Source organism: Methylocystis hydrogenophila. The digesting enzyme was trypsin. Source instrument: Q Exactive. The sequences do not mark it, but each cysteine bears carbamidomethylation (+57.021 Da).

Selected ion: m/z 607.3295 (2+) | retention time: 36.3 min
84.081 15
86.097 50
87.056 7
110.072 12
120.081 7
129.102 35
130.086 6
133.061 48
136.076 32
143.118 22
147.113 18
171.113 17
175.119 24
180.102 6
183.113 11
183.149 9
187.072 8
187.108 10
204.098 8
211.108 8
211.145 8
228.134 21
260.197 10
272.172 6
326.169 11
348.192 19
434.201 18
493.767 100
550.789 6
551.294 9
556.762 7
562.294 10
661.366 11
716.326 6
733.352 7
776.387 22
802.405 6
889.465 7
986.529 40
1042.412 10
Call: LNPLDVKSGDR
Est. probability: 99%
Also possible: none close
Mass error: -1.5 ppm
Bonds covered: 8 of 10
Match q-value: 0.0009
Annotated peaks:
immonium K-NH3	84.08
immonium L/I	86.10
immonium N	87.06
y1	175.12
int PL-CO	183.15
b2-NH3	211.11
int PL	211.15
b2	228.13
int PLD	326.17
y4	434.20
y9 2+	493.77
y10 2+	550.79
y5	562.29
y6	661.37
y7	776.39
y8	889.47
y9	986.53